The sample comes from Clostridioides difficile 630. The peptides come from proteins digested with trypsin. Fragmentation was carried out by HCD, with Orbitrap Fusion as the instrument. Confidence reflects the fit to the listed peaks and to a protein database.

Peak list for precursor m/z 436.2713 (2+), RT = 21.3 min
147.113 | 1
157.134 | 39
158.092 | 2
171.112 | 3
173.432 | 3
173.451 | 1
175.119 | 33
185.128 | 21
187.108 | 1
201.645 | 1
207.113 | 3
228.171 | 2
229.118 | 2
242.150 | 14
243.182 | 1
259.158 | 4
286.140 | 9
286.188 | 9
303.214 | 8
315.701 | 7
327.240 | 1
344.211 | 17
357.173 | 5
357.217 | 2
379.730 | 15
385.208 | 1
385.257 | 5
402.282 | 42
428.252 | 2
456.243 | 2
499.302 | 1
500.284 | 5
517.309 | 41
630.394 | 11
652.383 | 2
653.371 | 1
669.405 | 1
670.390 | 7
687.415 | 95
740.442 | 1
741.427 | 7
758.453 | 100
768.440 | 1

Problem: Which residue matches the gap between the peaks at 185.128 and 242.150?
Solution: gap=57.022; residue=glycine (G); residue mass=57.021

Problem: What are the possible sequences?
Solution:
1) IAGLDVKR - very high

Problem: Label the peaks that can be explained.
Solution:
175.119  y1+
303.214  y2+
402.282  y3+
517.309  y4+
259.158  y4++
630.394  y5+
315.701  y5++
687.415  y6+
344.211  y6++
758.453  y7+
379.730  y7++
185.128  b2+
242.150  b3+
158.092  y1-NH3+
286.188  y2-NH3+
385.257  y3-NH3+
499.302  y4-H2O+
500.284  y4-NH3+
669.405  y6-H2O+
670.390  y6-NH3+
740.442  y7-H2O+
741.427  y7-NH3+
157.134  a2+
171.112  internal GL
228.171  internal VK
229.118  internal LD
286.140  internal GLD
385.208  internal GLDV

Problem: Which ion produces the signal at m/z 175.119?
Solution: You are looking at y1+ at m/z 175.119, which corresponds to the last residue (R), charge 1+.

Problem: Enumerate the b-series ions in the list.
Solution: b2 and b3.